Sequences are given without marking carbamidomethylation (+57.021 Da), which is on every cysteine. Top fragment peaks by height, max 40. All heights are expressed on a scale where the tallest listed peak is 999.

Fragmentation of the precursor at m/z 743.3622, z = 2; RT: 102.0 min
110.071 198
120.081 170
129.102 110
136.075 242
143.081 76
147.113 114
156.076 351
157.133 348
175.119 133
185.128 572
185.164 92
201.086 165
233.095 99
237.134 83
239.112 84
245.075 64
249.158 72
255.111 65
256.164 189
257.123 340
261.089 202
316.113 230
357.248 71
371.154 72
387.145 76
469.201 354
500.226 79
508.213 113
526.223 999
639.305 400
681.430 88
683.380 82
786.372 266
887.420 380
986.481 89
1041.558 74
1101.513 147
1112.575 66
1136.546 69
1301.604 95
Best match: LAAEDVTFIGPDTH (0.99)
Modifications: none
Monoisotopic mass: 1484.7147 Da
Explained intensity: 76%
Bonds covered: 11 of 13
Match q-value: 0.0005
Species: Mus musculus
Precursor neutral mass: 1484.710 Da
Peaks accounted for: 110.071 is H immonium | 120.081 is F immonium | 143.081 is internal AA | 156.076 is y1 | 157.133 is a2 | 185.128 is b2 | 201.086 is internal AE | 239.112 is y2-H2O | 245.075 is internal ED | 256.164 is b3 | 257.123 is y2 | 316.113 is internal AED | 371.154 is internal GPDT | 469.201 is y4 | 508.213 is y5-H2O | 526.223 is y5 | 639.305 is y6 | 786.372 is y7 | 887.420 is y8 | 986.481 is y9 | 1101.513 is y10 | 1301.604 is y12

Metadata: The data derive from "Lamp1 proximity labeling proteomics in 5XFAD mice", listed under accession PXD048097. The specimen is from Mus musculus. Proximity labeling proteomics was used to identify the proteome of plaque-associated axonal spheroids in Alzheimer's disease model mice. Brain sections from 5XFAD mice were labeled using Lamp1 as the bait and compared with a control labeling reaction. Sample details: treatment: proximity labeling with Lamp1 bait. Digestion of the proteins employed trypsin. The instrument in this experiment was Q Exactive; ions were fragmented by HCD.